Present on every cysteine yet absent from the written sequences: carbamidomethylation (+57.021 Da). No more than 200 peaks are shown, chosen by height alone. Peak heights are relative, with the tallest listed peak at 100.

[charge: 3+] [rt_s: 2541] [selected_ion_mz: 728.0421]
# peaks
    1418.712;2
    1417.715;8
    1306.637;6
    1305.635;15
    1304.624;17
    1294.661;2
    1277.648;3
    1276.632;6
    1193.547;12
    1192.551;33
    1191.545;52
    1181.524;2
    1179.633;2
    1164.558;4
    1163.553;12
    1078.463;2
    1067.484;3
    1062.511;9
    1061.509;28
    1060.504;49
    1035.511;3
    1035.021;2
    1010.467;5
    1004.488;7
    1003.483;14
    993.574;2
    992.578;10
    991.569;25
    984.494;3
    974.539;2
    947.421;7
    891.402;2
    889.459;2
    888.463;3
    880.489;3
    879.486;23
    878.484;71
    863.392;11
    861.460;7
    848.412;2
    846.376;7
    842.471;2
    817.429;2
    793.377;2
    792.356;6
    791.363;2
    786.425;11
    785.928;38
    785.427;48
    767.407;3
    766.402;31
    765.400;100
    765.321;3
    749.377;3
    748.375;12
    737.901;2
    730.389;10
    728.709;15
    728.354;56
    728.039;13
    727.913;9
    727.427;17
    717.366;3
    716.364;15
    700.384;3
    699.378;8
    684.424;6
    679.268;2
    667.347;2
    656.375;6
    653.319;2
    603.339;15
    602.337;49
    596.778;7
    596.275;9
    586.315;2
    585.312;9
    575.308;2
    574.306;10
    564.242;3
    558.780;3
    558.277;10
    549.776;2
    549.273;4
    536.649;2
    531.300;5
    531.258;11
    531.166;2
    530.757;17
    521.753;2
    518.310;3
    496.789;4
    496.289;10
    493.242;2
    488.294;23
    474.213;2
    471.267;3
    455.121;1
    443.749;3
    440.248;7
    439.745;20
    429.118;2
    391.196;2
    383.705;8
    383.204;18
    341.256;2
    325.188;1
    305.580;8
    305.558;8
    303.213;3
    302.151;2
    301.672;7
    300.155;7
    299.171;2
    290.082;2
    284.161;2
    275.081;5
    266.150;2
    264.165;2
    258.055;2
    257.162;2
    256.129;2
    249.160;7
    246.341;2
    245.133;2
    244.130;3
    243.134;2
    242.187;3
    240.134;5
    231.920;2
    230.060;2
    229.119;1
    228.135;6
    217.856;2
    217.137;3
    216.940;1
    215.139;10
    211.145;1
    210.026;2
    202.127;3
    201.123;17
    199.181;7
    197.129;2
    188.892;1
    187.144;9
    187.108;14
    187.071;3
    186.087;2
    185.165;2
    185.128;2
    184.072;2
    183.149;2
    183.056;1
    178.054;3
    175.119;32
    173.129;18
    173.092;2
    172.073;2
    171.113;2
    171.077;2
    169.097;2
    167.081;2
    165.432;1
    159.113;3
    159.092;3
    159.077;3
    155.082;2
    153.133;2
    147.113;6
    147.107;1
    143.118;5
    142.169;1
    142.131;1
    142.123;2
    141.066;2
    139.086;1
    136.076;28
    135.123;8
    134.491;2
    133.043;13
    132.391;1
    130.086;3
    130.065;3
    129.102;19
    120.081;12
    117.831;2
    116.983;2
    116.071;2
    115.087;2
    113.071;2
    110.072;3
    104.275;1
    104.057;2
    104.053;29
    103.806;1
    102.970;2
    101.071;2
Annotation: [(101.071, "immonium Q"), (104.053, "immonium M"), (120.081, "immonium F"), (136.076, "immonium Y"), (141.066, "int. SA-H2O"), (159.077, "int. SA"), (172.073, "int. NG"), (175.119, "y1"), (186.087, "int. GQ"), (187.071, "int. AD"), (187.144, "a2"), (197.129, "b2-H2O"), (215.139, "b2"), (217.137, "int. ML-CO"), (245.133, "int. ML"), (257.162, "int. QK"), (301.672, "y5^2"), (302.151, "int. GML"), (303.213, "y2"), (383.204, "y6^2"), (383.705, "y6^2 13C"), (391.196, "int. LYN"), (439.745, "y7^2"), (440.248, "y7^2 13C"), (471.267, "y4-NH3"), (488.294, "y4"), (493.242, "b9-H2O^2"), (496.289, "y8^2"), (496.789, "y8^2 13C"), (518.310, "b4"), (521.753, "b10-H2O^2"), (530.757, "b10^2"), (531.258, "b10^2 13C"), (585.312, "y5-NH3"), (586.315, "y5-NH3 13C"), (596.275, "b11^2"), (596.778, "b11^2 13C"), (602.337, "y5"), (603.339, "y5 13C"), (728.039, "prec^3"), (730.389, "b6"), (748.375, "y6-NH3"), (749.377, "y6-NH3 13C"), (765.400, "y6"), (766.402, "y6 13C"), (767.407, "y6 13C2"), (817.429, "b7"), (861.460, "y7-NH3"), (878.484, "y7"), (879.486, "y7 13C"), (880.489, "y7 13C2"), (888.463, "b8"), (889.459, "b8 13C"), (974.539, "y8-NH3"), (984.494, "y17^2"), (991.569, "y8"), (992.578, "y8 13C"), (993.574, "y8 13C2"), (1003.483, "b9"), (1004.488, "b9 13C"), (1035.021, "y18^2"), (1035.511, "y18^2 13C"), (1060.504, "b10"), (1061.509, "b10 13C"), (1062.511, "b10 13C2"), (1163.553, "a11"), (1164.558, "a11 13C"), (1179.633, "y10"), (1191.545, "b11"), (1192.551, "b11 13C"), (1193.547, "b11 13C2"), (1276.632, "a12"), (1277.648, "a12 13C"), (1294.661, "y11"), (1304.624, "b12"), (1305.635, "b12 13C"), (1306.637, "b12 13C2"), (1417.715, "b13"), (1418.712, "b13 13C")]
Shortlist: {"ITFRPDSADGMLLYNGQKR": "99%"}
Intensity explained: 62%; Cleavages seen: 15 of 18; Species: Mus musculus; Measured neutral mass: 2181.104 Da; Residues whose order the peaks leave open: F3-R4, P5-D6, G16-Q17

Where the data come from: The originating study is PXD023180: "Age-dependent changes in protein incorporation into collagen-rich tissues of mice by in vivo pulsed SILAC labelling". Sample species: Mus musculus. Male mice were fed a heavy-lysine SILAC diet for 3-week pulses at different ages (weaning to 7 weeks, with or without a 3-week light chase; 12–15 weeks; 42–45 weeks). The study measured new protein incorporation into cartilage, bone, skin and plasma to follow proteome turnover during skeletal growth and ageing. Sample conditions: treatment: pulsed SILAC heavy lysine diet. Proteolysis: trypsin. Fragmentation mode: HCD.